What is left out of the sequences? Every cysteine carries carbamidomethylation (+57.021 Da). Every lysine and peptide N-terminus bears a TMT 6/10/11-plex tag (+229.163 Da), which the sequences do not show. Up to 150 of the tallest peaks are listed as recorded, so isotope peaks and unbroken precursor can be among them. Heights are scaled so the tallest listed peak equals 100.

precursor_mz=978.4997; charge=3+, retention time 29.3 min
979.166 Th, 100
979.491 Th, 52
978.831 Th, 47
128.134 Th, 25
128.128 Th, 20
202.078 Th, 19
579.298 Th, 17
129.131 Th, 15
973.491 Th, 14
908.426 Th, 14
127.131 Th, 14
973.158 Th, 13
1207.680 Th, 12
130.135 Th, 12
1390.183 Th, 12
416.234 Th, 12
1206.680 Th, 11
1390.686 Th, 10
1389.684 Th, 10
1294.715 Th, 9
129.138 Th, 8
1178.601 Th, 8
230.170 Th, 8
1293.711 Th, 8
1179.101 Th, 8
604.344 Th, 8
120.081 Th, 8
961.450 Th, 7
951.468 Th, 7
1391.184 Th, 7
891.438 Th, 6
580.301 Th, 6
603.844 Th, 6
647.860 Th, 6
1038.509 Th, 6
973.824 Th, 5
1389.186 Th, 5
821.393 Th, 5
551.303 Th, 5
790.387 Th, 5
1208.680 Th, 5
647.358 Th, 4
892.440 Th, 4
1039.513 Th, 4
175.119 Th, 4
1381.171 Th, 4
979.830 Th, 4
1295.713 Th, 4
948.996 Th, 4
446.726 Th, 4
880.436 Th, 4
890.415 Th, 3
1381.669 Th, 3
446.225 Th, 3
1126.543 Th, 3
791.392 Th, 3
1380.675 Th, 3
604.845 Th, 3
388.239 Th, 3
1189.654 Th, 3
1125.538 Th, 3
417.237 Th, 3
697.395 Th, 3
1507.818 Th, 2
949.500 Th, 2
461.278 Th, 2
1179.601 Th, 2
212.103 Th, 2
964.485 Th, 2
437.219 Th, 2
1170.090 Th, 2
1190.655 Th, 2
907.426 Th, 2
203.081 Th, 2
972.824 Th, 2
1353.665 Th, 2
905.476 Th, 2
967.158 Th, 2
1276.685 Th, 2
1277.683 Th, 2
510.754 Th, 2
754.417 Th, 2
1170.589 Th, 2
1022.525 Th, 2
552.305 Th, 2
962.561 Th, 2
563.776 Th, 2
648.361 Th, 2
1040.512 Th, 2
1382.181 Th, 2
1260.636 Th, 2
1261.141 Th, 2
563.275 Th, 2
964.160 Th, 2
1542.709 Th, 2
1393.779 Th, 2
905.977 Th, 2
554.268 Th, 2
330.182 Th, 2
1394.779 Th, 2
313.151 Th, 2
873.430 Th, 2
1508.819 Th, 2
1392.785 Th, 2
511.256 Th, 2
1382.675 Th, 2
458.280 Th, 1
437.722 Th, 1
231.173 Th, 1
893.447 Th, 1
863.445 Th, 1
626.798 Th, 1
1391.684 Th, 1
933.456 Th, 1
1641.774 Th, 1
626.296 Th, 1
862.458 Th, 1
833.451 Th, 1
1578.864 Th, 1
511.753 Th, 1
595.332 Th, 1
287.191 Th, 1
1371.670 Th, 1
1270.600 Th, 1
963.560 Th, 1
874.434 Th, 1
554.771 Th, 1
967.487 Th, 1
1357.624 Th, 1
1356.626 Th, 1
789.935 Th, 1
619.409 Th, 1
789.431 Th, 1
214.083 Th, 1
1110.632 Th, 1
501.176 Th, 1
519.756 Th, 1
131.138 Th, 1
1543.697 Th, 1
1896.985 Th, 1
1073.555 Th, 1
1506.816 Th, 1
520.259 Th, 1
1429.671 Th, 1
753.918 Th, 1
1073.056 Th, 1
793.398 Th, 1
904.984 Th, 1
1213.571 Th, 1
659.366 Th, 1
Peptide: GEYPNTFSSGSANVSPFTNQSKR (prob. 0.99)
Modified residues: only the fixed ones; Elemental formula: C122[13C]8H199N33[15N]2O42; Bonds covered: 15 of 22
Identified fragments: 120.081 imm F, 127.131 reporter, 128.128 reporter, 128.134 reporter, 129.131 reporter, 129.138 reporter, 130.135 reporter, 131.138 reporter, 175.119 y1, 230.170 whole tag, 231.173 whole tag 13C, 287.191 b1, 313.151 internal PNT, 388.239 a2, 416.234 b2, 417.237 b2 13C, 551.303 a3, 552.305 a3 13C, 579.298 b3, 580.301 b3 13C, 595.332 y8-NH3²⁺, 603.844 y8²⁺, 604.344 y8²⁺ 13C, 604.845 y8²⁺ 13C2, 619.409 y3, 647.358 y9²⁺, 647.860 y9²⁺ 13C, 648.361 y9²⁺ 13C2, 753.918 y11²⁺, 754.417 y11²⁺ 13C, 789.431 y12²⁺, 789.935 y12²⁺ 13C, 790.387 b5, 791.392 b5 13C, 863.445 a6, 873.430 b6-H2O, 874.434 b6-H2O 13C, 891.438 b6, 892.440 b6 13C, 893.447 b6 13C2, 904.984 y15²⁺, 962.561 y6, 963.560 y6 13C, 972.824 parent-NH3³⁺, 1038.509 b7, 1039.513 b7 13C, 1040.512 b7 13C2, 1125.538 b8, 1126.543 b8 13C, 1189.654 y8-NH3, 1190.655 y8-NH3 13C, 1206.680 y8, 1207.680 y8 13C, 1208.680 y8 13C2, 1276.685 y9-NH3, 1277.683 y9-NH3 13C, 1293.711 y9, 1294.715 y9 13C, 1295.713 y9 13C2, 1356.626 b11, 1357.624 b11 13C, 1371.670 b22-NH3²⁺, 1392.785 y10, 1393.779 y10 13C, 1394.779 y10 13C2, 1506.816 y11

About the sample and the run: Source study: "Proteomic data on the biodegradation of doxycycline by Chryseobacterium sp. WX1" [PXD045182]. This sample is of Chryseobacterium sp. P567 origin. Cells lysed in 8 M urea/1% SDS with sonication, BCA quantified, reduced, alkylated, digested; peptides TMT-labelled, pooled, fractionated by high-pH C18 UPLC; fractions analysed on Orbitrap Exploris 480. Conditions of this sample: strain: WX1; material: cells; time: 24 h; medium: doxycycline degradation medium. Cleaved with trypsin. Note that the data were acquired on Orbitrap Exploris 480 with HCD fragmentation.